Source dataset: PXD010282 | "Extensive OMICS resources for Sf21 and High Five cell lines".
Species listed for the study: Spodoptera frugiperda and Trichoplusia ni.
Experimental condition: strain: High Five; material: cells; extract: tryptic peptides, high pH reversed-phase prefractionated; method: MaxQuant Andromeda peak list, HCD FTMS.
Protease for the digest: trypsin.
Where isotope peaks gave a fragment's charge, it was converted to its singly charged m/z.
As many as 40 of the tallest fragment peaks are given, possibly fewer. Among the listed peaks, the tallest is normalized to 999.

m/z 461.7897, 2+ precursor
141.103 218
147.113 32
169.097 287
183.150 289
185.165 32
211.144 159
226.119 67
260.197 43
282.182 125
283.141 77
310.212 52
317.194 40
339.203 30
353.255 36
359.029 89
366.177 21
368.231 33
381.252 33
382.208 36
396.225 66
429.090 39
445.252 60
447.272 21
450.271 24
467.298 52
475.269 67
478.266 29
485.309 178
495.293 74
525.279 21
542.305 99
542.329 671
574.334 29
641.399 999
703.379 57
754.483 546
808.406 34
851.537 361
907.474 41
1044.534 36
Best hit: APIVGPQLK
Est. probability: 0.99
Molecular formula: C43H75N11O11
Calculated mass: 921.5648 Da
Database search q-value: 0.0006
Protein's organism: Trichoplusia ni
Precursor neutral mass: 921.565 Da
Assignments: 141.103 (a2), 147.113 (y1), 169.097 (b2), 183.150 (int. PI-CO), 211.144 (int. PI), 226.119 (int. PQ), 260.197 (y2), 282.182 (b3), 283.141 (int. GPQ), 310.212 (int. PIV), 339.203 (int. PQL), 353.255 (a4), 381.252 (b4), 382.208 (int. VGPQ), 396.225 (int. GPQL), 467.298 (y4-H2O), 485.309 (y4), 542.329 (y5), 641.399 (y6), 754.483 (y7), 851.537 (y8)